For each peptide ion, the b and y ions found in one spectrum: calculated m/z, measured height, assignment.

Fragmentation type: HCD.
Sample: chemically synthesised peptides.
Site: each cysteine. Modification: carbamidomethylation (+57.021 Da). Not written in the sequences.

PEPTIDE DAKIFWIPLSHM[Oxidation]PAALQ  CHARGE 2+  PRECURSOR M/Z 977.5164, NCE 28
(147.076 : 207) = y1
(260.160 : 132) = y2
(315.166 : 264) = b3
(331.198 : 38) = y3
(428.250 : 659) = b4
(499.287 : 302) = y5
(575.319 : 377) = b5
(646.323 : 94) = y6
(728.376 : 113) = b12²⁺
(761.398 : 415) = b6
(783.382 : 57) = y7
(812.421 : 132) = b14²⁺
(847.940 : 320) = b15²⁺
(874.482 : 641) = b7
(884.484 : 57) = y15²⁺
(904.482 : 283) = b16²⁺
(920.003 : 57) = y16²⁺
(971.535 : 38) = b8
(1080.551 : 999) = y10
(1084.619 : 38) = b9
(1171.651 : 19) = b10
(1193.635 : 170) = y11
(1308.710 : 38) = b11
(1379.714 : 94) = y12
(1455.745 : 38) = b12
(1526.782 : 57) = y13

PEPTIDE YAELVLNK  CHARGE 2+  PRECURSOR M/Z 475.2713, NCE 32
(147.113 : 170) = y1
(235.108 : 999) = b2
(237.158 : 10) = y4²⁺
(261.156 : 849) = y2
(364.150 : 320) = b3
(374.240 : 859) = y3
(473.308 : 500) = y4
(477.234 : 80) = b4
(576.303 : 30) = b5
(586.392 : 480) = y5
(715.435 : 979) = y6
(786.472 : 819) = y7

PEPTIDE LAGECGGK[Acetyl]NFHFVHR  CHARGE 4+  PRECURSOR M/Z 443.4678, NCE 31
(175.119 : 390) = y1
(185.128 : 360) = b2
(242.150 : 260) = b3
(312.178 : 270) = y2
(348.190 : 250) = y5²⁺
(371.193 : 180) = b4
(395.209 : 70) = y9³⁺
(411.246 : 300) = y3
(421.725 : 70) = y6²⁺
(478.746 : 280) = y7²⁺
(558.315 : 609) = y4
(563.799 : 220) = y8²⁺
(592.310 : 549) = y9²⁺
(620.820 : 999) = y10²⁺
(695.374 : 450) = y5
(700.836 : 380) = y11²⁺
(842.442 : 90) = y6
(956.485 : 220) = y7

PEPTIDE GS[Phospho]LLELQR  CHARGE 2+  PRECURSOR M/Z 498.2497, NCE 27
(175.119 : 130) = y1
(225.027 : 20) = b2
(303.178 : 130) = y2
(329.698 : 20) = y5²⁺
(338.111 : 20) = b3
(416.262 : 350) = y3
(545.304 : 999) = y4
(658.388 : 969) = y5
(771.472 : 40) = y6

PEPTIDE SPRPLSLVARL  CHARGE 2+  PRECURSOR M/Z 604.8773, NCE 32
(132.102 : 90) = y1
(185.092 : 50) = b2
(288.203 : 40) = y2
(341.193 : 280) = b3
(376.227 : 30) = b7²⁺
(425.761 : 50) = b8²⁺
(434.784 : 30) = y8²⁺
(512.835 : 200) = y9²⁺
(539.330 : 360) = b10²⁺
(561.361 : 100) = y10²⁺
(571.393 : 60) = y5
(658.425 : 60) = y6
(751.446 : 190) = b7
(771.509 : 30) = y7
(850.515 : 240) = b8
(868.561 : 999) = y8
(921.552 : 140) = b9

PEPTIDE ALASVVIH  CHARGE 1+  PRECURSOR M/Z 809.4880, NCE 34
(156.077 : 999) = y1
(185.128 : 200) = b2
(256.166 : 210) = b3
(269.161 : 809) = y2
(343.198 : 290) = b4
(368.229 : 370) = y3
(442.266 : 539) = b5
(467.298 : 80) = y4
(541.334 : 380) = b6
(554.330 : 80) = y5
(625.367 : 60) = y6
(654.419 : 60) = b7

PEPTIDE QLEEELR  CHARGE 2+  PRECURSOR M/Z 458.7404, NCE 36
(175.119 : 330) = y1
(242.150 : 150) = b2
(288.203 : 490) = y2
(371.193 : 10) = b3
(417.246 : 200) = y3
(546.288 : 350) = y4
(675.331 : 999) = y5